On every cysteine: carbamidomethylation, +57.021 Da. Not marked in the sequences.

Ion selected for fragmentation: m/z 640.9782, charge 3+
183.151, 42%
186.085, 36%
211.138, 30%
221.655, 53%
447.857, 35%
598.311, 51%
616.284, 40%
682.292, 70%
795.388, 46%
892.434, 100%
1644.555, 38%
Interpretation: SGDKVEVEGQPIYNEEK
Confidence: fairly confident
PTMs: none
Formula: C82H129N21O32
Explained intensity: 54%
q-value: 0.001
Protein's organism: Streptococcus pneumoniae
Measured neutral mass: 1919.913 Da
Residues the ladder does not order: S1-E6, V7-Q10, Y13-K17
Annotated peaks:
183.151, 42% [n/a]
186.085, 36% [b4-NH3(2+)]
211.138, 30% [n/a]
221.655, 53% [n/a]
447.857, 35% [n/a]
598.311, 51% [n/a]
616.284, 40% [b6]
682.292, 70% [y5]
795.388, 46% [y6]
892.434, 100% [y7]
1644.555, 38% [n/a]

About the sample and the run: Species listed for the study: Streptococcus pneumoniae TIGR4 and Streptococcus pneumoniae D39. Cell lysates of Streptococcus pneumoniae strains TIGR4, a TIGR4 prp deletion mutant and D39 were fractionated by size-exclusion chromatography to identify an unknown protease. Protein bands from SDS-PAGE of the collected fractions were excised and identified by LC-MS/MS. Conditions of this sample: strain: TIGR4; genotype: wild type; material: cell lysate; extract: size-exclusion fractions 4-5, >10 kDa, SDS-PAGE band. The peptides result from digestion with trypsin. MS/MS acquired on Q Exactive HF.